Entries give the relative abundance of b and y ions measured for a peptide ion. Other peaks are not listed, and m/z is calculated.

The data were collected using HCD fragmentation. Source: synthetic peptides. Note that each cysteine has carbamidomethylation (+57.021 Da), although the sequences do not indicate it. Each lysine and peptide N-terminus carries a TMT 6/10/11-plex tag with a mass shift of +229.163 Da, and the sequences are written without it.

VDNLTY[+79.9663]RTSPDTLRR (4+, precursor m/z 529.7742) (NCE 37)
175.119   26% y1
222.656   2% y3 2+
273.180   100% y4 2+
329.239   7% b1
331.220   2% y2
379.219   8% y6 2+
422.735   5% y7 2+
444.266   30% b2
473.259   6% y8 2+
520.263   4% y12 3+
545.352   3% y4
558.308   34% b3
586.289   2% b7 2+
596.619   2% y14 3+
636.813   2% b8 2+
647.993   5% b14 3+
671.393   3% b4
672.825   4% y10 2+
680.329   3% b9 2+
723.348   4% y11 2+
772.440   3% b5
779.891   2% y12 2+
786.369   25% b11 2+
894.425   3% y14 2+

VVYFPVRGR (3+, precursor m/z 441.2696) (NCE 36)
175.119   15% y1
232.140   12% y2
244.159   1% y4 2+
292.685   13% y5 2+
329.239   40% b1
366.219   11% y6 2+
388.242   3% y3
428.307   100% b2
447.751   10% y7 2+
487.310   2% y4
497.285   28% y8 2+
545.834   2% b7 2+
584.363   44% y5
591.370   82% b3
731.431   12% y6
738.439   24% b4
894.494   14% y7
934.560   2% b6
993.563   10% y8

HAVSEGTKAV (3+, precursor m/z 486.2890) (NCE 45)
118.086   6% y1
184.118   16% b1 2+
189.123   4% y2
219.637   12% b2 2+
269.171   3% b3 2+
312.687   5% b4 2+
367.229   100% b1
438.266   88% b2
537.335   18% b3
546.381   11% y3
624.367   6% b4
647.429   3% y4
704.450   9% y5
753.409   2% b5
810.431   2% b6
833.493   2% y6
920.525   2% y7

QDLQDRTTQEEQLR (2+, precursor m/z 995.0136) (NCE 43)
175.119   82% y1
288.203   14% y2
358.229   33% b1
416.262   31% y3
473.256   100% b2
545.304   29% y4
580.805   21% y9 2+
586.340   23% b3
658.344   3% b9 2+
674.347   9% y5
702.347   3% y11 2+
714.398   21% b4
722.865   6% b10 2+
758.889   30% y12 2+
787.386   13% b11 2+
802.405   9% y6
816.403   2% y13 2+
829.425   45% b5
851.416   6% b12 2+
903.453   13% y7
907.958   5% b13 2+
985.526   4% b6
1004.501   19% y8
1160.602   3% y9

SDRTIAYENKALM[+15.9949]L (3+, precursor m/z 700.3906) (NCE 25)
279.137   67% y2
432.229   67% b2
583.306   100% b8 2+
834.471   33% y12 2+
854.475   33% b11 2+
911.017   67% b12 2+

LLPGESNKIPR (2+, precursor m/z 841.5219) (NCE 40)
175.119   6% y1
272.172   14% y2
343.254   100% b1
385.256   4% y3
456.338   38% b2
472.298   2% y6 2+
610.413   1% b4
613.856   10% y9 2+
649.398   6% b8 2+
670.398   4% y10 2+
705.940   4% b9 2+
739.455   2% b5
742.514   3% y4
856.557   2% y5
940.530   1% b7
943.589   9% y6
1072.631   1% y7
1129.653   3% y8
1226.705   33% y9
1339.790   6% y10
1507.925   1% b10